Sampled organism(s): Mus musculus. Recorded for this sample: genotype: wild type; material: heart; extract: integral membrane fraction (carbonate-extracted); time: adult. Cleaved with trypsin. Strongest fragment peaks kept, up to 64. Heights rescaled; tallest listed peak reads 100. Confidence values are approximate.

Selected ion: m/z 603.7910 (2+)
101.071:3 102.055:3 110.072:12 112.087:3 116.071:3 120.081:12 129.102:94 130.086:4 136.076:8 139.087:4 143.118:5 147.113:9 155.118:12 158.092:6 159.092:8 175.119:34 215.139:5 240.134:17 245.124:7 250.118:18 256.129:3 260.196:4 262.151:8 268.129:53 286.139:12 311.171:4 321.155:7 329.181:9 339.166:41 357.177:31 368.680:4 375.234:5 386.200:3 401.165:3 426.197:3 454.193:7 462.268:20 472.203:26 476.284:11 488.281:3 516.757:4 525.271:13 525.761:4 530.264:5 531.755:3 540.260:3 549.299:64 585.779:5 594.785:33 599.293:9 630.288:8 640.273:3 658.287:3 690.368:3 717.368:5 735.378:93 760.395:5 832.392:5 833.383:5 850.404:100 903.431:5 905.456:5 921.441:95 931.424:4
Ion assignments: 175.119 y1, 262.151 y2, 375.234 y3, 462.268 y4, 549.299 y5, 735.378 y6, 850.404 y7, 921.441 y8, 525.271 y9++, 286.139 b2, 357.177 b3, 472.203 b4, 658.287 b5, 158.092 y1-NH3, 245.124 y2-NH3, 717.368 y6-H2O, 832.392 y7-H2O, 833.383 y7-NH3, 903.431 y8-H2O, 516.757 y9-NH3++, 268.129 b2-H2O, 339.166 b3-H2O, 454.193 b4-H2O, 640.273 b5-H2O, 329.181 a3, 630.288 a5, 594.785 p-H2O++, 102.055 imm(E), 112.087 imm(R-NH3), 159.092 imm(W)
Proposed peptide: [Formyl]-EKADWSSLSR 90%
Elemental formula: C51H79N15O19 | Calculated mass: 1205.5677 Da | Explained intensity: 70% | Protein: Cytochrome c oxidase subunit 4 isoform 1, mitochondrial (Cox4i1, P19783) | Precursor neutral mass: 1205.567 Da